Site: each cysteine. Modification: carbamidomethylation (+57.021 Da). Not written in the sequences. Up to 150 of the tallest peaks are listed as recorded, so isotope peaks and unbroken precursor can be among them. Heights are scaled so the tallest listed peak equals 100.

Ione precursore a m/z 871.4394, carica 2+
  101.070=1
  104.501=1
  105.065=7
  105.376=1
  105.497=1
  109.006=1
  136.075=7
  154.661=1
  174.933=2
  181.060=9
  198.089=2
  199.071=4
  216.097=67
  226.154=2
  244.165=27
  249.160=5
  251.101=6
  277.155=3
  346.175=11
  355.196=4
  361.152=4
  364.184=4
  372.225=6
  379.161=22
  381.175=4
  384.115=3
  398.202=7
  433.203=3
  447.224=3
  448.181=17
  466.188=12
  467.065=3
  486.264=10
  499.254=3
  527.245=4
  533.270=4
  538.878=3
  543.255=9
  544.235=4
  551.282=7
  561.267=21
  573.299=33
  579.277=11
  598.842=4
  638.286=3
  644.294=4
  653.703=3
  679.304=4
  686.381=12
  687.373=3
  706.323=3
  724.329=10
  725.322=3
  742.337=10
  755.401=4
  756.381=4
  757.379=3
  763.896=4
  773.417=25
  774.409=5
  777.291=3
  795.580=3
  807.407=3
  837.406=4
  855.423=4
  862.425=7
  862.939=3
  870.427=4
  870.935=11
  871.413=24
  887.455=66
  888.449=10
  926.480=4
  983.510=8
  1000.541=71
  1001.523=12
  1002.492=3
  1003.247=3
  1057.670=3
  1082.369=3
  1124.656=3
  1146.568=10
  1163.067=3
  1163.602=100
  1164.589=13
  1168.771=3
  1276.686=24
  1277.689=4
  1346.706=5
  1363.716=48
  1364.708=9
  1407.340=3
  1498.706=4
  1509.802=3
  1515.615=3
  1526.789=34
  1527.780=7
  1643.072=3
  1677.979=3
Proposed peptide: SQYSLYLNSISNQPK [99%]
Theoretical neutral mass: 1740.8683 Da | Precursor error: -2.3 ppm | Matched intensity: 77%
Peak labels: 244.165: y(2); 372.225: y(3); 486.264: y(4); 573.299: y(5); 686.381: y(6); 773.417: y(7); 887.455: y(8); 1000.541: y(9); 1163.602: y(10); 1276.686: y(11); 1363.716: y(12); 1526.789: y(13); 763.896: y(13) 2+; 216.097: b(2); 379.161: b(3); 466.188: b(4); 579.277: b(5); 742.337: b(6); 855.423: b(7); 1498.706: b(13); 226.154: y(2)-H2O; 355.196: y(3)-NH3; 755.401: y(7)-H2O; 756.381: y(7)-NH3; 983.510: y(9)-NH3; 1146.568: y(10)-NH3; 1346.706: y(12)-NH3; 198.089: b(2)-H2O; 199.071: b(2)-NH3; 361.152: b(3)-H2O; 448.181: b(4)-H2O; 561.267: b(5)-H2O; 724.329: b(6)-H2O; 837.406: b(7)-H2O; 551.282: a(5); 862.425: precursor-H2O 2+; 249.160: LY-CO internal; 251.101: YS internal; 277.155: LY internal; 346.175: YSL-H2O internal; 364.184: YSL internal; 527.245: YSLY internal; 101.070: imm. Q; 136.075: imm. Y; 757.379: y(7)-NH3 isotope; 1277.689: y(11) isotope; 1364.708: y(12) isotope; 1527.780: y(13) isotope

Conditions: Conditions of this sample: run type: standard. Fragment ions were generated by HCD. Origin: chemical peptide synthesis.